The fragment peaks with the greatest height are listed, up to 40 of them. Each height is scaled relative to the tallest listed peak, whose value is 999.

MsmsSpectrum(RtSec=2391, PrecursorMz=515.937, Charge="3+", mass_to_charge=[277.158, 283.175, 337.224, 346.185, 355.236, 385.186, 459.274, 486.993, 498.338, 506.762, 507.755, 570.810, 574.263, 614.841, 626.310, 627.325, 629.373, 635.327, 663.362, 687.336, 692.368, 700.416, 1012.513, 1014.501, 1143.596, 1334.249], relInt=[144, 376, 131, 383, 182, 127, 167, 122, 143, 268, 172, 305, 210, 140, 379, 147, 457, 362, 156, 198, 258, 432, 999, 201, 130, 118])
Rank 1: YLEKPDLLFLAMA + a sodium ion in place of a proton (+21.982 Da) (site open)
Reliability: toss-up
Close rivals: none
Fragment assignments: y9+ (1012.513), y11++ (635.327), y10++ (570.810), b11++ (663.362), b2+ (277.158)

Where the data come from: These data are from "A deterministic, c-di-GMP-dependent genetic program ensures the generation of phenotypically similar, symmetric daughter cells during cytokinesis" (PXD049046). The sample comes from Myxococcus xanthus. Cells with biotin 100 µM and cephalexin 35 µg/ml for 4 h; RIPA lysis, streptavidin bead enrichment, on-bead trypsin digest, C18 desalting; nanoLC C18 40 min gradient, Orbitrap Exploris 480, data-dependent acquisition. Conditions of this sample: material: cells; treatment: biotin 100 µM and cephalexin 35 µg/ml; time: 4 h; medium: 1% CTT liquid medium; extract: streptavidin enrichment of biotinylated proteins, on-bead tryptic digest. Cleaved with trypsin. The spectra come from Orbitrap Exploris 480, and fragmentation was by HCD.